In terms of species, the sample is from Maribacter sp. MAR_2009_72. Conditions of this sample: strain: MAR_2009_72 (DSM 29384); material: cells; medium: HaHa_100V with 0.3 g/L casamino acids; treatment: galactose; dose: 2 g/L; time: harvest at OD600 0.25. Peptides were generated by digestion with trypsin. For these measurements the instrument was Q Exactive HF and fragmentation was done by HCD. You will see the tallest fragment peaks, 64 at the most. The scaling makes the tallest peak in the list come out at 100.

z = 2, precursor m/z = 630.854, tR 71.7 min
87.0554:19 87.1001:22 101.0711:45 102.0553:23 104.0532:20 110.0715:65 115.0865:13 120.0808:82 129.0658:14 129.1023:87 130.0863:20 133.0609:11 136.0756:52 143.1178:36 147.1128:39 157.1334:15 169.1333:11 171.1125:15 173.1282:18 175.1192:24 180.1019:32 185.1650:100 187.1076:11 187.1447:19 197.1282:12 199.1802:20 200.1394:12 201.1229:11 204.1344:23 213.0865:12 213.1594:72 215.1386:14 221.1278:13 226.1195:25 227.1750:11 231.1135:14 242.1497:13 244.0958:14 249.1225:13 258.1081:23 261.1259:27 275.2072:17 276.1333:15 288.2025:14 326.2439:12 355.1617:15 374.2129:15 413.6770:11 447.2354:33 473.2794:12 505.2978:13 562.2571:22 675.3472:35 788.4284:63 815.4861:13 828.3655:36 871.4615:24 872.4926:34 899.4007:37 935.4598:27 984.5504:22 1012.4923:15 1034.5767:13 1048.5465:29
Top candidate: VILM[Oxidation]ILDGWGK (confidence 99%)
Modified residues: oxidation on M4
Molecular formula: C59H97N13O15S
Theoretical neutral mass: 1259.6948 Da
Cleavages seen: 8 of 10
Observed mass: 1259.693 Da
Residues the ladder does not order: V1-I2, G8-W9
Ions assigned: Imm-M 104.0532, y1-H2O 129.1023, y1-NH3 130.0863, y1 147.1128, a2 185.1650, y2-NH3 187.1076, y2 204.1344, b2 213.1594, b3 326.2439, ILM[Oxidation] internal 374.2129, y4 447.2354, b4 473.2794, y5 562.2571, y6 675.3472, y7 788.4284, y8-CH4SO 871.4615, y8 935.4598, y9-CH4SO 984.5504, y9 1048.5465